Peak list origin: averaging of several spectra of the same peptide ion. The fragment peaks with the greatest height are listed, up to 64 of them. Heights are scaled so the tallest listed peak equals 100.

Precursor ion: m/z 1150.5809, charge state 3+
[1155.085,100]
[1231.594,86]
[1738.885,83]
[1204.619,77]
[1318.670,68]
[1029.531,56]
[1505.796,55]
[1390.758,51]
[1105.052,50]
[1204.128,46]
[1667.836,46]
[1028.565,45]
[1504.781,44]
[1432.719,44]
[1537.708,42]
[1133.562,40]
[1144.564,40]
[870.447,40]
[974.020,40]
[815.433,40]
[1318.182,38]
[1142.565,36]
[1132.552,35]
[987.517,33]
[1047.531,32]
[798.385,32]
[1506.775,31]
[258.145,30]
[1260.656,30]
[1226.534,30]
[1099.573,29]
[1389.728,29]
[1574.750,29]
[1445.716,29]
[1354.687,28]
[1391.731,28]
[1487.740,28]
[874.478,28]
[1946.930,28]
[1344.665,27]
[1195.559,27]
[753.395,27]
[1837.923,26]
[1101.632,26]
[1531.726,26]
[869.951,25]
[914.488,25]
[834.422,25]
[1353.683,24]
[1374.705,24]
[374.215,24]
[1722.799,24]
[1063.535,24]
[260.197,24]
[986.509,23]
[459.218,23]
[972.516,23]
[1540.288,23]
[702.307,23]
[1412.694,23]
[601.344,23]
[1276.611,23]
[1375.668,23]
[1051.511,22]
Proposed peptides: {"SVANSQDIDLVVDANAVAYNSSDVKDITADVLK": "80%", "SVANSQDIDLVVN[Deamidated]ANAVAYNSSDVKDITADVLK": "10%"}
Ions assigned, taking the likeliest candidate: 260.197 is y2 +LK, 874.478 is y8, 1101.632 is y10 +VK, 1390.758 is y13 +SSD, 1504.781 is y14 +N, 1667.836 is y15 +Y, 834.422 is y15++, 1738.885 is y16 +A, 869.951 is y16++, 1837.923 is y17 +V, 1047.531 is y20++ +ANA, 1105.052 is y21++ +D, 1204.128 is y23++ +VV, 1260.656 is y24++ +L, 1318.182 is y25++ +D, 1374.705 is y26++ +I, 258.145 is b3 +SVA, 459.218 is b5 +NS, 702.307 is b7 +QD, 1142.565 is b11, 1487.740 is y14-NH3, 798.385 is b8-NH3, 1537.708 is b30-NH3++, 1144.564 is precursor-H2O+++, 870.447 is y16++ isotope, 1204.619 is y23++ isotope, 1318.670 is y25++ isotope, 1505.796 is y14 isotope, 1506.775 is y14 2nd isotope

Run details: Sample organism: Escherichia coli. Which fragmentation method? HCD.